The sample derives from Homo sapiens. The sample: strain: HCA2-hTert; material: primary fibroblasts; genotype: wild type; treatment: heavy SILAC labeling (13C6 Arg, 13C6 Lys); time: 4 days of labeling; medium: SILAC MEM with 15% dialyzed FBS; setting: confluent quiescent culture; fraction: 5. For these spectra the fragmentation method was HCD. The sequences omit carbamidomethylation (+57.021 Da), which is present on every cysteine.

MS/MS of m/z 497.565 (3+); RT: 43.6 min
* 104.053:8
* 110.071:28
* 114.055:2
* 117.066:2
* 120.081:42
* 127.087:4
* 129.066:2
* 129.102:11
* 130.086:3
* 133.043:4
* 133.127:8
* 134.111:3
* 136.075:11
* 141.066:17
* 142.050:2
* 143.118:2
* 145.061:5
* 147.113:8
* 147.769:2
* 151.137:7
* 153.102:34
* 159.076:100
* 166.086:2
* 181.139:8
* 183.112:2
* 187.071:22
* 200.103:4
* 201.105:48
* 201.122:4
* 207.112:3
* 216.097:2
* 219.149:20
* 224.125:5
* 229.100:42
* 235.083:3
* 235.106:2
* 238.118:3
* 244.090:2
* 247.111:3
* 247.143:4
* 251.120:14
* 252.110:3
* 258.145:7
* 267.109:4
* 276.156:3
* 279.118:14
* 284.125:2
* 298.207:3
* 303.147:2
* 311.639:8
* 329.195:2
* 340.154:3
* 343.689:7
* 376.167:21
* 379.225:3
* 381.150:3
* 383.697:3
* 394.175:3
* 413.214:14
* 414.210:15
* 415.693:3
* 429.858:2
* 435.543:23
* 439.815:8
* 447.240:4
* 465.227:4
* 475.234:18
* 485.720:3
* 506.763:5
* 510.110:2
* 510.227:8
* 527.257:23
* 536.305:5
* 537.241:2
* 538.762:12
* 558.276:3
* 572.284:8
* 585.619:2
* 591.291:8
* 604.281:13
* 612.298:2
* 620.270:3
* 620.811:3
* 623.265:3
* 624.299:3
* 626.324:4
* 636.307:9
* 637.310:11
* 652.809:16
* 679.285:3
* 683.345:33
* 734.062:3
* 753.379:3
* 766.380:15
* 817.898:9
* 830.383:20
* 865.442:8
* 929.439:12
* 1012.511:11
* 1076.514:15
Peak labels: 104.053: M immonium | 110.071: H immonium | 120.081: F immonium | 129.102: y1-H2O | 130.086: y1-NH3 | 147.113: y1 | 159.076: a2 | 187.071: b2 | 201.105: int. PM-CO | 207.112: y3^2+ | 219.149: int. FV-CO | 229.100: int. PM | 247.111: int. VM(ox) | 247.143: int. FV | 251.120: int. MF-CO | 252.110: int. NH | 258.145: y2-H2O | 267.109: int. HE | 276.156: y2 | 279.118: int. MF | 284.125: b3 | 376.167: int. PMF | 381.150: int. NHE | 383.697: y7-CH4SO^2+ | 413.214: y3 | 415.693: y7^2+ | 435.543: y11^3+ | 465.227: y8^2+ | 475.234: int. PMFV | 506.763: y9-CH4SO^2+ | 510.227: y4-NH3 | 527.257: y4 | 538.762: y9^2+ | 572.284: y10-CH4SO^2+ | 604.281: y10^2+ | 620.811: y11-CH4SO^2+ | 626.324: y5 | 652.809: y11^2+ | 683.345: y6 | 766.380: y7-CH4SO | 830.383: y7 | 929.439: y8 | 1076.514: y9
ID: DAPMFVM(ox)GVNHEK
Est. probability: 0.99
Mods: oxidation on M7; Chemical formula: C64H99N17O20S2; Calculated mass: 1489.6694 Da; Cleavages seen: 11 of 12; Species: Homo sapiens; Precursor neutral mass: 1489.673 Da; Order not shown by the fragments: D1-A2